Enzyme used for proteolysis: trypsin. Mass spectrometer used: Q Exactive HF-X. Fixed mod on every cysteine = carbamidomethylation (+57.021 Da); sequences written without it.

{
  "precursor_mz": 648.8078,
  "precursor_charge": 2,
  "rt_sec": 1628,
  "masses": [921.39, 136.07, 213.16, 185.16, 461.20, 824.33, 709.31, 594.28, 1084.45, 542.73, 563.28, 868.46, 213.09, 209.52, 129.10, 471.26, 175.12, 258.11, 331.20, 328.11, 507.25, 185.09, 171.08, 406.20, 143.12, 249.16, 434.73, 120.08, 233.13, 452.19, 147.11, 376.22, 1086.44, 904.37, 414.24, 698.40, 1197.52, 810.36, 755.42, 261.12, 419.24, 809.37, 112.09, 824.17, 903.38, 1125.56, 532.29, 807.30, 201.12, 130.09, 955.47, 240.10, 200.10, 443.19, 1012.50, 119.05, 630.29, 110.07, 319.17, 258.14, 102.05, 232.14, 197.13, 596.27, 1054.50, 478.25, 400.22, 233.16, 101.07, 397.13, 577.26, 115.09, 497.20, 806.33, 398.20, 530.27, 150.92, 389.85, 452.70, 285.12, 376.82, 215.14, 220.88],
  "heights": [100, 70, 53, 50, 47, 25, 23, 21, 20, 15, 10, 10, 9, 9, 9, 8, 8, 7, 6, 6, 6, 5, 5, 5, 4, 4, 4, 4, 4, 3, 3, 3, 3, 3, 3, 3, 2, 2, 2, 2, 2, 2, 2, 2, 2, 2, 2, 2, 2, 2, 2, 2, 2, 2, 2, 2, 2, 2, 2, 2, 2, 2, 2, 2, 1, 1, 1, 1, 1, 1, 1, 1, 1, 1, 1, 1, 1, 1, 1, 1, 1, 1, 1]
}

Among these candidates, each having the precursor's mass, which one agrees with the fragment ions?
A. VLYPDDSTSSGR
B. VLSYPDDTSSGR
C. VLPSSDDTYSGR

Which one? A, VLYPDDSTSSGR.

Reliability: high, 99%
Fragment matches:
mz,ion
112.09,immonium R-NH3
136.07,immonium Y
175.12,y1
185.09,internal-PD-CO
185.16,a2
213.09,internal-PD
213.16,b2
232.14,y2
233.13,internal-YP-CO
261.12,internal-YP
319.17,y3
328.11,internal-PDD
376.22,b3
406.20,y4
452.19,y9-H2O 2+
461.20,y9 2+
507.25,y5
542.73,y10 2+
577.26,y6-NH3
594.28,y6
709.31,y7
806.33,y8-H2O
807.30,y8-NH3
824.33,y8
903.38,y9-H2O
904.37,y9-NH3
921.39,y9
1084.45,y10
1197.52,y11